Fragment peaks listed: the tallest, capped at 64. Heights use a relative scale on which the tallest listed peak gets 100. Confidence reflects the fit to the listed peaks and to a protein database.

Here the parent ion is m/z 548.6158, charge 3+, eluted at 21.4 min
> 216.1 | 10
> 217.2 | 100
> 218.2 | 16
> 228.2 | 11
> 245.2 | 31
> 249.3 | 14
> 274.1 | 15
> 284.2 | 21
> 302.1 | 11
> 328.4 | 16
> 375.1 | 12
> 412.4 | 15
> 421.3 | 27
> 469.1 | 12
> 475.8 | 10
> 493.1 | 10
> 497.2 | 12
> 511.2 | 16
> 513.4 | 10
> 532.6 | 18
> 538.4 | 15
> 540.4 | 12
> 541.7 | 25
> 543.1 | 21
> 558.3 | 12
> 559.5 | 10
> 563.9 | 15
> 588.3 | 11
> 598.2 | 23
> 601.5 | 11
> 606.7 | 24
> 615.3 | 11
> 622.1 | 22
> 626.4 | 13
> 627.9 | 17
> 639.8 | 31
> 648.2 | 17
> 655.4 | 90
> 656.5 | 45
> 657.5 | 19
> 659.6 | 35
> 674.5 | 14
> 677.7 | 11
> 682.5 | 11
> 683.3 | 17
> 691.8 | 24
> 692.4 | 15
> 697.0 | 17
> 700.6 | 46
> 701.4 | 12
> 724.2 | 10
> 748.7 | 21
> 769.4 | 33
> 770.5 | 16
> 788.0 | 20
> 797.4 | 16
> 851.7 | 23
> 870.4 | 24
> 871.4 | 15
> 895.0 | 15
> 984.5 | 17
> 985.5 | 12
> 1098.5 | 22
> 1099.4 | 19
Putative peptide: LMSTLNNTNPHFVR
Match probability: 0.99
Formula: C71H114N22O21S; Precursor mass error: +0.4 ppm; Explained intensity: 43%; Bonds covered: 9 of 13; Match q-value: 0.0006; Taxon: Caenorhabditis elegans; Neutral mass: 1642.826 Da; Stretches of unproven order: L1-M2, S3-L5, V13-R14
Peak identities:
a2: 217.2
b2: 245.2
y2: 274.1
y5 2+: 328.4
y3: 421.3
y8 2+: 493.1
y4-H2O: 540.4
y4: 558.3
y5: 655.4
y5 M+1: 656.5
y12 2+: 700.6
y6: 769.4
y6 M+1: 770.5
y7: 870.4
y7 M+1: 871.4
y8: 984.5
y8 M+1: 985.5
y9: 1098.5
y9 M+1: 1099.4

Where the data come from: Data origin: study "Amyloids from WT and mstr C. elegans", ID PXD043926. Species of origin: Caenorhabditis elegans. The protease here was trypsin. The instrument was Orbitrap Fusion Lumos, and the fragmentation method was HCD. Low-resolution MS/MS; allow 0.5 m/z on fragment masses.